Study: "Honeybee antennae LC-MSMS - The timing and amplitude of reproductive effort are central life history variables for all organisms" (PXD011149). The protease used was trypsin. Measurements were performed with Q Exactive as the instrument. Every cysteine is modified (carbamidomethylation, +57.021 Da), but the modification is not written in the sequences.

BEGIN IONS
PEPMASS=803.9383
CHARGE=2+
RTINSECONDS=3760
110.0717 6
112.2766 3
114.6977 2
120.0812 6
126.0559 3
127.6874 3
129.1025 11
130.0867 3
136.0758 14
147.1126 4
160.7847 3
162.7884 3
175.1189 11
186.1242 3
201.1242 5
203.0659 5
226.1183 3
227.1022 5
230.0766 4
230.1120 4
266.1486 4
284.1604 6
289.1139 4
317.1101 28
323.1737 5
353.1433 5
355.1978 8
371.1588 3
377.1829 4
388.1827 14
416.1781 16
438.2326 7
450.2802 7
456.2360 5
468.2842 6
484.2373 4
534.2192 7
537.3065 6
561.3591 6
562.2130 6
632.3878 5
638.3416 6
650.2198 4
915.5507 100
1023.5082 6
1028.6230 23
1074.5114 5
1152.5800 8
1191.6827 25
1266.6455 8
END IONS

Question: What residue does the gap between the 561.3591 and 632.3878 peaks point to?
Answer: Delta = 71.0287; match: alanine (A) (residue mass 71.0371).

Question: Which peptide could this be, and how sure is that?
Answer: SDNVYLPSVATVTLK (99%)

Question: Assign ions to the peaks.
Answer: 915.5507 = y9; 317.1101 = b3; 1191.6827 = y11; 1028.6230 = y10; 416.1781 = b4; 136.0758 = imm. Y; 388.1827 = a4; 129.1025 = y1-18; 355.1978 = internal PSVA; 561.3591 = y5; 562.2130 = b5-17; 284.1604 = internal PSV; 632.3878 = y6; 203.0659 = b2; 201.1242 = internal TV; 230.0766 = internal DN; 147.1126 = y1; 289.1139 = a3; 266.1486 = internal PSV-18; 377.1829 = internal NVY; 130.0867 = y1-17

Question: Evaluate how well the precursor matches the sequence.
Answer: The calculated m/z comes out at 803.9380, for an error of +0.4 ppm.

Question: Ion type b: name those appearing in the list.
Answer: b2, b3 and b4.

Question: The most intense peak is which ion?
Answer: m/z 915.5507 is assigned as y9, that is, the last 9 residues (PSVATVTLK), charge 1+.

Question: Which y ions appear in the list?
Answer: y1, y5, y6, y9, y10 and y11.